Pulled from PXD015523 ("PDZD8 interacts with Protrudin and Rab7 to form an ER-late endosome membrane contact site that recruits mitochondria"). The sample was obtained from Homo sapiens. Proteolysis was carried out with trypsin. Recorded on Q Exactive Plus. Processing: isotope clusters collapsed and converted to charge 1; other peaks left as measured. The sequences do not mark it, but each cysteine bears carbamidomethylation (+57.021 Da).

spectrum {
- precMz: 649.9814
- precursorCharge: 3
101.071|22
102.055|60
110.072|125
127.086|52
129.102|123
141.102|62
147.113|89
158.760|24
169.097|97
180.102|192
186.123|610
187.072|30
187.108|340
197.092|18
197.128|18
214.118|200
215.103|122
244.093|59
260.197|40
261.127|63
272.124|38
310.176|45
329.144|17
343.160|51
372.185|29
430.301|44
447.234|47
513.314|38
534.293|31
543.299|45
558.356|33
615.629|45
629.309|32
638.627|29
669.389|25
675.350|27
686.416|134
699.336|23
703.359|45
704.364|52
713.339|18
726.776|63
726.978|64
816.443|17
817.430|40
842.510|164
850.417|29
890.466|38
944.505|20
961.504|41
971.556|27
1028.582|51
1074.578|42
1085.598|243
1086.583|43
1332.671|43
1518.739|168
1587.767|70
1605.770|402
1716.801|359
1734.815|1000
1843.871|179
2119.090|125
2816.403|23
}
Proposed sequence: NVESGEEELASKLDHYK (0.99)
Chemical formula: C83H130N22O32
Matched intensity: 56%
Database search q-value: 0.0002
Protein match: Serine/threonine-protein phosphatase PGAM5, mitochondrial (PGAM5, Q96HS1)
Peak annotations:
y1 +K	147.113
y2 +Y	310.176
y3 +H	447.234
y5 +LD	675.350
y7 +SK	890.466
y8 +A	961.504
y9 +L	1074.578
y11 +EE	1332.671
y13 +GE	1518.739
y14 +S	1605.770
y15 +E	1734.815
b2 +NV	214.118
b3 +E	343.160
y1-H2O	129.102
y14-H2O	1587.767
y15-H2O	1716.801
b2-NH3	197.092
a2	186.123
int(GE)	187.072
immonium E	102.055
immonium H	110.072